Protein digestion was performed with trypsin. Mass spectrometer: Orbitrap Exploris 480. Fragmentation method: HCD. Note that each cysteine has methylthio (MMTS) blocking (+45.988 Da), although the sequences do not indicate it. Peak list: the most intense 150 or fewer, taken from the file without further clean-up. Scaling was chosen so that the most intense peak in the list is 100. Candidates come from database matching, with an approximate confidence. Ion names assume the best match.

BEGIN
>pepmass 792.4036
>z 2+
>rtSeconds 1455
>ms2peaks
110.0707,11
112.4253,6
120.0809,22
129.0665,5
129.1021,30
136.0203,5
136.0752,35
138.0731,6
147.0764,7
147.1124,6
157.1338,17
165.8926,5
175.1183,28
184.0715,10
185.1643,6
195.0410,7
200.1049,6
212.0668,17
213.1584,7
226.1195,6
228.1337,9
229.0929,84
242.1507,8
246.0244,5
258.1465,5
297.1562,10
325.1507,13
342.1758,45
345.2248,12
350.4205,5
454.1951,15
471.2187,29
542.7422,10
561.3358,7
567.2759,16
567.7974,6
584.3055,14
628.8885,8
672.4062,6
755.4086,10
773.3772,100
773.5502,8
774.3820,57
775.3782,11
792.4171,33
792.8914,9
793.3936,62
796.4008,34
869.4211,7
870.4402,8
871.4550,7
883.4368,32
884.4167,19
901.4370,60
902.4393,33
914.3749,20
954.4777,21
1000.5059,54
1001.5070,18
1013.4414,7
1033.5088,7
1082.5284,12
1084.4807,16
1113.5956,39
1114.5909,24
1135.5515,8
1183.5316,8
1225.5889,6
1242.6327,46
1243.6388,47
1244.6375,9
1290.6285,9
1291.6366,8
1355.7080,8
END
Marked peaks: 175.1183 y1 +R, 345.2248 y3 +AV, 773.3772 y7, 901.4370 y8 +Q, 1000.5059 y9 +V, 1113.5956 y10 +L, 1242.6327 y11 +E, 1355.7080 y12 +I, 229.0929 b2 +NN, 342.1758 b3 +I, 471.2187 b4 +E, 584.3055 b5 +L, 884.4167 y8-17, 212.0668 b2-17, 325.1507 b3-17, 454.1951 b4-17, 567.2759 b5-17, 185.1643 internal LV-28, 213.1584 internal LV, 226.1195 internal QP, 228.1337 internal NI, 774.3820 y7 isotope, 775.3782 y7 2nd isotope, 902.4393 y8 isotope, 1001.5070 y9 isotope, 1114.5909 y10 isotope, 1243.6388 y11 isotope, 1244.6375 y11 2nd isotope
What it could be:
* NNIELVQPESDAVR (99%)
Modifications: none
Chemical formula: C66H110N20O25
Calculated monoisotopic mass: 1582.7951 Da
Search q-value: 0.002
Observed mass: 1582.793 Da